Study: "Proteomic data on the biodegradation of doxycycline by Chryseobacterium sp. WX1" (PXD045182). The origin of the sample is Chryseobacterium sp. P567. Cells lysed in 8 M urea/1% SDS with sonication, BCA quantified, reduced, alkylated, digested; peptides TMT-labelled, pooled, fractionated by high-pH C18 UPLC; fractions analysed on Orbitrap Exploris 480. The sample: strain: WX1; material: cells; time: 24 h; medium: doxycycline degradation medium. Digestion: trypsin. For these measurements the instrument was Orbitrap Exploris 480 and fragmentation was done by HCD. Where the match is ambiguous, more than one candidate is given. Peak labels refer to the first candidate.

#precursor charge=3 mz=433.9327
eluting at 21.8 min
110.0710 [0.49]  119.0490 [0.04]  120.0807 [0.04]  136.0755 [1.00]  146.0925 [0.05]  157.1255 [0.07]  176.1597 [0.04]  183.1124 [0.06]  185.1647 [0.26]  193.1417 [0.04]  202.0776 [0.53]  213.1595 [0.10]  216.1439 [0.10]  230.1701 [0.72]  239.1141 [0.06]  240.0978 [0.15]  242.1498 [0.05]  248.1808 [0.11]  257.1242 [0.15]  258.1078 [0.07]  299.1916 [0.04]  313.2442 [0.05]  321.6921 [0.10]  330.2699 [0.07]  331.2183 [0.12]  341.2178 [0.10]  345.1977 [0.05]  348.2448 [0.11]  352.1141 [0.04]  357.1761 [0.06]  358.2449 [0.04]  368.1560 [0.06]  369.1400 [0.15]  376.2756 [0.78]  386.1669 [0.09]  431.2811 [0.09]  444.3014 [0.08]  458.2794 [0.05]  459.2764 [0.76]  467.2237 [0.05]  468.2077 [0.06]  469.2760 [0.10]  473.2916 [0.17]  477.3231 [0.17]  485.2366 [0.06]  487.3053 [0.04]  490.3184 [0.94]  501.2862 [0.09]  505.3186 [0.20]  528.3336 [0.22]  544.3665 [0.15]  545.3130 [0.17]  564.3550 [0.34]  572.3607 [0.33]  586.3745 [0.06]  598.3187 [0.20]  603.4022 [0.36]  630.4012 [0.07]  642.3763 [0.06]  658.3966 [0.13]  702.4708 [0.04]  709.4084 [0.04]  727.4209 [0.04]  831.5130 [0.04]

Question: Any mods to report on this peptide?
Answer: Yes, namely a TMT 6/10/11-plex tag on K9.

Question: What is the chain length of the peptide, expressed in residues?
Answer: The peptide is 9 residues long.

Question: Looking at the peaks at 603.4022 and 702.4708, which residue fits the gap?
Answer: Measured gap 99.0686 versus residue mass 99.0684: a match to valine (V).

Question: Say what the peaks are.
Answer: y1 376.2756; y2 490.3184; y3 603.4022; y4 702.4708; y5 831.5130; b2 213.1595; b3 341.2178; b4 469.2760; b5 598.3187; y2-NH3 473.2916; y3-NH3 586.3745; a2 185.1647; internal QEV 357.1761; internal QQE-H2O 368.1560; internal QQE 386.1669; internal QQEV 485.2366; cleaved tag 230.1701

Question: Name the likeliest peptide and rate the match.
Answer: VIQQEVLNK[TMT6plex] - 99%